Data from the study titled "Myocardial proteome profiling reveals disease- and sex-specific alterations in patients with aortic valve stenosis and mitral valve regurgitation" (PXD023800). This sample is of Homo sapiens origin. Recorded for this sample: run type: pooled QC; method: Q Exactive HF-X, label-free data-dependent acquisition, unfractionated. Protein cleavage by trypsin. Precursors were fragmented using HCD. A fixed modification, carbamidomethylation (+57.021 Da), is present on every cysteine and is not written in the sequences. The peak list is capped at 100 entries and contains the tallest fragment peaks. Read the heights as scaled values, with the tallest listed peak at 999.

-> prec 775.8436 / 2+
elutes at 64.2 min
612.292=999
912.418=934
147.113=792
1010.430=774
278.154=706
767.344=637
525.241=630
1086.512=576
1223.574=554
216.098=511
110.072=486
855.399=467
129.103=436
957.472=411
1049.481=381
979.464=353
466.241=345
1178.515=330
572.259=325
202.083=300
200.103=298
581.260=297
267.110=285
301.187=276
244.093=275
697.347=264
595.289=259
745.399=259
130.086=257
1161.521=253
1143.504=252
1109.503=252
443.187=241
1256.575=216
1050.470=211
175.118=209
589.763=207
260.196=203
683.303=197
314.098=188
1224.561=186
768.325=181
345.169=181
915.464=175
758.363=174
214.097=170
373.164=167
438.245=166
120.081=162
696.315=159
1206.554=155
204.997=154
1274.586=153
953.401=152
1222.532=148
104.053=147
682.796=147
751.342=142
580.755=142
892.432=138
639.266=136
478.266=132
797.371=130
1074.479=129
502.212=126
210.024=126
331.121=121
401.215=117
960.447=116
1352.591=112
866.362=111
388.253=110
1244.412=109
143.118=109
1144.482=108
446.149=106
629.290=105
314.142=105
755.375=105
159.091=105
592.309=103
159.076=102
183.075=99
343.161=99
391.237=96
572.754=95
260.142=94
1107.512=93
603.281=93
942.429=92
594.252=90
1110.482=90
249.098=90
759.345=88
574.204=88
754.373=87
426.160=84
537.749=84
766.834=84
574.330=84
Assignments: 912.418: y_8, 767.344: p-NH3++, 525.241: y_9++, 110.072: imm. H, 855.399: y_7, 1049.481: y_9, 1178.515: y_10, 581.260: y_10-NH3++, 175.118: y_1, 589.763: y_10++, 683.303: y_11++ isotope, 345.169: a_2, 373.164: b_2, 682.796: y_11++, 580.755: y_10-H2O++, 639.266: b_4, 502.212: b_3, 401.215: y_3, 629.290: y_5, 159.091: imm. W, 766.834: p-H2O++
Shortlist:
  WWEHGPENNPER [0.99]
Monoisotopic mass: 1549.6698 Da | Intensity explained: 26% | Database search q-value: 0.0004 | Species: Homo sapiens | Precursor neutral mass: 1549.673 Da
Likely also present: SNEDQSM(+15.99)GNWQIK [z=2] - 147.113: y_1, 202.083: b_2, 260.196: y_2, 388.253: y_3, 446.149: b_4, 574.330: y_4, 745.399: y_6, 892.432: y_7, 979.464: y_8